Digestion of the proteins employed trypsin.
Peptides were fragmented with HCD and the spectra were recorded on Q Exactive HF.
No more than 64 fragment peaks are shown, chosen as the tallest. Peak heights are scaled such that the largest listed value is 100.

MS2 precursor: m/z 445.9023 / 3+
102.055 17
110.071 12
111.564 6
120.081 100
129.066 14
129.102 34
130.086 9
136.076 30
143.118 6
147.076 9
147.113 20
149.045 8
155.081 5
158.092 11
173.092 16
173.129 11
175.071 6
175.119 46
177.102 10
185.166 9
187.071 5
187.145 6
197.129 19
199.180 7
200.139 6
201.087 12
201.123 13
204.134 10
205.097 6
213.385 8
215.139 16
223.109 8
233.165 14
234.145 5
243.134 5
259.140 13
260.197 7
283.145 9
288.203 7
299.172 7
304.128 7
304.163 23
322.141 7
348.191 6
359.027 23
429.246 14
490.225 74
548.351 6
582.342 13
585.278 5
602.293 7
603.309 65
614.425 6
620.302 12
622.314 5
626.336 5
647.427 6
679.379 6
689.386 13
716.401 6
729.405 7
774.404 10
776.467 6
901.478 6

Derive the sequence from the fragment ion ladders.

Precursor neutral mass is 1334.685 Da (m/z 445.9023, charge state 3+).

From the C-terminus, the y series, with water plus one proton (19.018) as its origin:
y1 175.119: +156.101 = R
y2 304.163: +129.044 = E
y ion 490.225: +186.062 = maybe W, or A + D, or E + G; order not shown
y ion 603.309: +113.084 = L/I
y ion 716.401: +113.092 = L/I
y ion 901.478: +185.077 = maybe A + N, or G + Q; order not shown
Gap between the last y ion and the whole peptide (MH+): 434.21 = an unassigned stretch

Stepping through the b ions from the N-terminus, beginning from a proton (1.007):
b2 175.071: +174.064 = maybe A + C, or S + S; order not shown
b3 322.141: +147.070 = F
b ion 620.302: +298.161 = an unassigned stretch

Across the two ladders, b 322.141 to the complement of y 901.478: 113.08 = L/I

From these steps alone: <gap 174.064>FL<gap 185.077>LL<gap 186.062>ER. Leu and Ile weigh the same, so both are written L.

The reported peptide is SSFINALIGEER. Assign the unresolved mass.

The gap of 174.064 is SS, calculated 174.064.
The gap of 185.077 is NA, calculated 185.080.
The gap of 186.062 is GE, calculated 186.064.
Calculated mass 1334.683 Da; observed 1334.685 Da.

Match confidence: secure, 99%
Peaks accounted for: 175.12: y1 | 304.16: y2 | 490.23: y4 | 603.31: y5 | 716.40: y6 | 901.48: y8 | 175.07: b2 | 322.14: b3 | 620.30: b6 | 158.09: y1-NH3 | 304.13: b3-H2O | 602.29: b6-H2O | 147.08: a2 | 187.07: internal-GE | 299.17: internal-INA | 348.19: internal-SFI | 102.06: E immonium | 120.08: F immonium